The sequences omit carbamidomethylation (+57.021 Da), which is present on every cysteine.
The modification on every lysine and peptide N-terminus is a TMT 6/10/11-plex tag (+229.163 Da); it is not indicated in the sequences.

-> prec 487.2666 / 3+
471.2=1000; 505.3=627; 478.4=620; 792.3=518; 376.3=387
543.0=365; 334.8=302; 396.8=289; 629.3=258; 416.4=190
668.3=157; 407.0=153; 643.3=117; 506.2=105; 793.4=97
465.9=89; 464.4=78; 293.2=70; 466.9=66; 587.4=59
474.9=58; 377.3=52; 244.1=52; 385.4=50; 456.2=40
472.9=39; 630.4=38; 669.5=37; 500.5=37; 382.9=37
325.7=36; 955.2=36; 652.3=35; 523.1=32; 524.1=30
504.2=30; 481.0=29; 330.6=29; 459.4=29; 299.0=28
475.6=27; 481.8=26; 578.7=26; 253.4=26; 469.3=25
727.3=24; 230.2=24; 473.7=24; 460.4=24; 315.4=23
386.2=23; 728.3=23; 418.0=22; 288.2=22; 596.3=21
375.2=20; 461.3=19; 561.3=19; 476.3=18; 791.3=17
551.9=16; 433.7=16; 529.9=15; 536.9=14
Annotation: 376.3 -> y1 +K; 505.3 -> y2 +E; 668.3 -> y3 +Y; 334.8 -> y3^2+; 416.4 -> y4^2+ +Y; 629.3 -> b4; 792.3 -> b5 +Y; 396.8 -> b5^2+; 478.4 -> b6^2+ +Y; 543.0 -> b7^2+ +E; 377.3 -> y1 isotope; 506.2 -> y2 isotope; 630.4 -> b4 isotope; 669.5 -> y3 isotope; 793.4 -> b5 isotope
Best match: QAAEYYEK [0.99]
Molecular formula: C61[13C]8H104N12[15N]2O20
Theoretical neutral mass: 1458.7760 Da
Cleavages seen: 4 of 7
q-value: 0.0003
Species: Homo sapiens
Precursor neutral mass: 1458.778 Da
Stretches of unproven order: Q1-E4

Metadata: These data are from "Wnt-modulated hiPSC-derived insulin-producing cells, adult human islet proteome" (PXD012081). The sample material stems from Homo sapiens. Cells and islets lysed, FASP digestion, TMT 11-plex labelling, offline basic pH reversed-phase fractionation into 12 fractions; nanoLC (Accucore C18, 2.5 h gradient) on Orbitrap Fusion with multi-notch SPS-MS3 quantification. Conditions of this sample: run type: fraction series; material: hiPSC-derived pancreatic endocrine cells and adult pancreatic islets (mixed in TMT pool); extract: basic pH reversed-phase peptide fraction. Digest: trypsin. The spectra come from Orbitrap Fusion, and fragmentation was by CID. Fragment tolerance: 0.5 m/z.